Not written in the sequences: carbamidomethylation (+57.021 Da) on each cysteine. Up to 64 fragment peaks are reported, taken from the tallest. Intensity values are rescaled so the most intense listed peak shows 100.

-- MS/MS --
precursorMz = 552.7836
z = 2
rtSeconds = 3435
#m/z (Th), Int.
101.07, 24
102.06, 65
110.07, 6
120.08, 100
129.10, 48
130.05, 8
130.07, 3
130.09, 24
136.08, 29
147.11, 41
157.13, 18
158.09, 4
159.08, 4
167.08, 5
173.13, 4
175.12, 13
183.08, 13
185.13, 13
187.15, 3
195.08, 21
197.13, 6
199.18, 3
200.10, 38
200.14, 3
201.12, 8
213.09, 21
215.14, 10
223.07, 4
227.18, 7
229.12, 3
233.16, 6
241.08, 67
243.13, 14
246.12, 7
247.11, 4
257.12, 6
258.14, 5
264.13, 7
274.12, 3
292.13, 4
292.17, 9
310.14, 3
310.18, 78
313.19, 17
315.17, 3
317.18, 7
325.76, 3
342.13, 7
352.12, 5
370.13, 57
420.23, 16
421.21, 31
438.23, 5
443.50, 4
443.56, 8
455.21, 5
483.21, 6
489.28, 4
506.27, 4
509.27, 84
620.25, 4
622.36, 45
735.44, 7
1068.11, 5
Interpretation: [Gln->pyro-Glu]-QEELLAQYK, very strong, 99%
Modifications: cyclisation to pyroglutamate on the N-terminus
Elemental formula: C50H77N11O17
Error: +2.5 ppm
Measured neutral mass: 1103.553 Da
Assignments: 101.07 [immonium Q], 102.06 [immonium E], 129.10 [y1-H2O], 130.09 [y1-NH3], 136.08 [immonium Y], 147.11 [y1], 157.13 [internal LA-CO], 185.13 [internal LA], 199.18 [internal LL-CO], 200.10 [internal AQ], 213.09 [a2], 215.14 [internal EL-CO], 223.07 [b2-H2O], 227.18 [internal LL], 241.08 [b2], 243.13 [internal EL], 264.13 [internal QY-CO], 292.13 [internal QY], 292.17 [y2-H2O], 310.18 [y2], 313.19 [internal LAQ], 342.13 [a3], 352.12 [b3-H2O], 370.13 [b3], 420.23 [y3-H2O], 421.21 [y3-NH3], 438.23 [y3], 455.21 [a4], 483.21 [b4], 509.27 [y4], 622.36 [y5], 735.44 [y6]

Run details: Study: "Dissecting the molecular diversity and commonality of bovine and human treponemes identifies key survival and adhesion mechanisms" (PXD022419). Experimental condition: material: cell pellet. Digest: trypsin. MS/MS acquired on Q Exactive.